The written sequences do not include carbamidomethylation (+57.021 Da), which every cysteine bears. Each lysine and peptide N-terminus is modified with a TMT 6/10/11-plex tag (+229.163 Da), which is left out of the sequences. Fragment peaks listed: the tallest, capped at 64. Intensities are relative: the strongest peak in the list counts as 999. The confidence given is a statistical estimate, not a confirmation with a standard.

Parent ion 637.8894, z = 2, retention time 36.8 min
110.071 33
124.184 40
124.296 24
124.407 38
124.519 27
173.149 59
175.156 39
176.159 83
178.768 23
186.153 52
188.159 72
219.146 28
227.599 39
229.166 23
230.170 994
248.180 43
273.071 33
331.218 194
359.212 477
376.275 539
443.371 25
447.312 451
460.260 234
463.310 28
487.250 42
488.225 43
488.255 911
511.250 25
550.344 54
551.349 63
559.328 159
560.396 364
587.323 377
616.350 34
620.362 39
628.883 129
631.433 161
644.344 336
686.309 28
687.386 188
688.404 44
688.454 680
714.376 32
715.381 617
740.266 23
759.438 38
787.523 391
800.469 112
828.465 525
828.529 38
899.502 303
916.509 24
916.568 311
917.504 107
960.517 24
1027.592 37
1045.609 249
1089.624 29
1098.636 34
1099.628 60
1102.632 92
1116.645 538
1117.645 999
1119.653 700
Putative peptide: EEVGALAK [0.99]
Formula: C51[13C]8H101N11[15N]2O17; Calculated monoisotopic mass: 1273.7647 Da; Mass error: -0.4 ppm; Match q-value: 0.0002; Precursor neutral mass: 1273.764 Da; Stretches of unproven order: none
Fragment matches: cleaved tag at 230.170 | b2 at 488.255 | y5 at 688.454 | b5 at 715.381 | y1 at 376.275 | b6 at 828.465 | b1 at 359.212 | y2 at 447.312 | y6 at 787.523 | b3 at 587.323 | y3 at 560.396 | b4 at 644.344 | y7 at 916.568 | b7 at 899.502 | a2 at 460.260 | a1 at 331.218 | a5 at 687.386 | y4 at 631.433 | a3 at 559.328 | precursor-H2O 2+ at 628.883 | a6 at 800.469 | a4 at 616.350

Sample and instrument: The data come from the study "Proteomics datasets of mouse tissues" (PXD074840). Sample organism: Mus musculus. Recorded for this sample: strain: C57BL/6N; sex: male and female mixed in TMT set. Digestion: trypsin. Fragmentation: HCD; instrument: Orbitrap Exploris 240.